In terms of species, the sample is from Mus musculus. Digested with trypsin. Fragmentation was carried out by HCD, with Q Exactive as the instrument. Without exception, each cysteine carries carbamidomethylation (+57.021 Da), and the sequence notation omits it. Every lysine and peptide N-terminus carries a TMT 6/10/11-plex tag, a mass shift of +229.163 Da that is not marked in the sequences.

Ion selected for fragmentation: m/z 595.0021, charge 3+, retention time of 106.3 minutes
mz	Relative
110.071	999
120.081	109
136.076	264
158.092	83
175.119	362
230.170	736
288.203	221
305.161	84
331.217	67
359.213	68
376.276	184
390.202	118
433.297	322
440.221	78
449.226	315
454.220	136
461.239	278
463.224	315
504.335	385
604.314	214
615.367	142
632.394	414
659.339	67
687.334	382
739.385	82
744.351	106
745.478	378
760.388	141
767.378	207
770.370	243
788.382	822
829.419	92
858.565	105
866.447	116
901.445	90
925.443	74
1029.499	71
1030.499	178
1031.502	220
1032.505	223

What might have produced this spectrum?
CAPETHLIQAGK
Certainty: almost certain, 99%

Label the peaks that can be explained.
110.07,imm(H)
230.17,cleaved tag
376.28,y1
390.20,b1
433.30,y2
454.22,b6-H2O^2
461.24,b2
463.22,b6^2
504.34,y3
615.37,y4-NH3
632.39,y4
659.34,a4
687.33,b4
745.48,y5
760.39,a5
770.37,b5-H2O
788.38,b5
858.57,y6
925.44,b6

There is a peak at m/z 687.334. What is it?
That's b4 at m/z 687.334, in other words the first 4 residues (CAPE), charge 1+.

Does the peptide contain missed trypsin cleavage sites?
Missed sites: 0.

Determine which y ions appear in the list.
y1, y2, y3, y4, y5 and y6.